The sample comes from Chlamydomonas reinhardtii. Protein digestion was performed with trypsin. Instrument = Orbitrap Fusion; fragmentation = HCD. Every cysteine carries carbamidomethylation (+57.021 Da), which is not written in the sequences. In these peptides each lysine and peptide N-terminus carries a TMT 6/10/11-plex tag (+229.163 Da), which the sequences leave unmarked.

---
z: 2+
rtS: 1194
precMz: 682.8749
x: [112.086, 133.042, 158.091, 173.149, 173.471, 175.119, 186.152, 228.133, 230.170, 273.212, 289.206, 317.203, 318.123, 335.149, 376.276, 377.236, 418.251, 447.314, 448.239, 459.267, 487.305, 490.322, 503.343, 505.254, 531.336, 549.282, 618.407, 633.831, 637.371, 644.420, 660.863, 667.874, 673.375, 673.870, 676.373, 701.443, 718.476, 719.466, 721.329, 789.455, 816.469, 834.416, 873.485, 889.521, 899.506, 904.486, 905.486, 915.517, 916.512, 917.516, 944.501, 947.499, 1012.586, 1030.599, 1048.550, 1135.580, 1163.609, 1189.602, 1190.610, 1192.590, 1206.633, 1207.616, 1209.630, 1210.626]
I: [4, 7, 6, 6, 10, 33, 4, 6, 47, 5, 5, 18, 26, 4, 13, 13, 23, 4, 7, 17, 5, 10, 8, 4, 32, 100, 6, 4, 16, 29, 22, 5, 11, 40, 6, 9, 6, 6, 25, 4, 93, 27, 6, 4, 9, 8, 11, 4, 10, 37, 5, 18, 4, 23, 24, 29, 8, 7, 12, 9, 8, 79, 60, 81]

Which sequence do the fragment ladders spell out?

For precursor m/z 682.8749 and charge 2+: neutral mass 1363.735 Da.

The y series goes from the C-terminus, and its starting value is water plus a proton (19.018):
y1 175.119: +156.101 = R
y2 335.149: +160.030 = C(+57.02)
y3 448.239: +113.090 = L/I
y4 549.282: +101.043 = T
y6 721.329: +172.047 = perhaps D + G (order unknown)
y7 834.416: +113.087 = L/I
y8 947.499: +113.083 = L/I
y9 1048.550: +101.051 = T
Interval from the last y ion to the full peptide (MH+): 316.19 = S with the terminal +229.16

With a proton (1.007) as the starting point, the b ladder from the N-terminus reads:
b1 317.203: +316.196 = S with the terminal +229.16
b2 418.251: +101.048 = T
b3 531.336: +113.085 = L/I
b4 644.420: +113.084 = L/I
b5 701.443: +57.023 = G
b6 816.469: +115.026 = D
b7 917.516: +101.047 = T
b8 1030.599: +113.083 = L/I
From: last b ion; to: whole peptide (MH+ - H2O); difference: 316.13 = perhaps C(+57.02) + R (order unknown)

Matched to STIIGDTLCR, 1363.733 Da calc. The masses do not tell L from I, so that choice is not read from the ladders.

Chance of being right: 99%
Identified fragments:
175.119,y1
335.149,y2
448.239,y3
549.282,y4
721.329,y6
834.416,y7
947.499,y8
1048.550,y9
317.203,b1
418.251,b2
531.336,b3
644.420,b4
701.443,b5
816.469,b6
917.516,b7
1030.599,b8
158.091,y1-17
318.123,y2-17
899.506,b7-18
1012.586,b8-18
289.206,a1
503.343,a3
889.521,a7
673.870,precursor-18(2+)
112.086,immonium R-17
133.042,immonium C(cam)
230.170,intact tag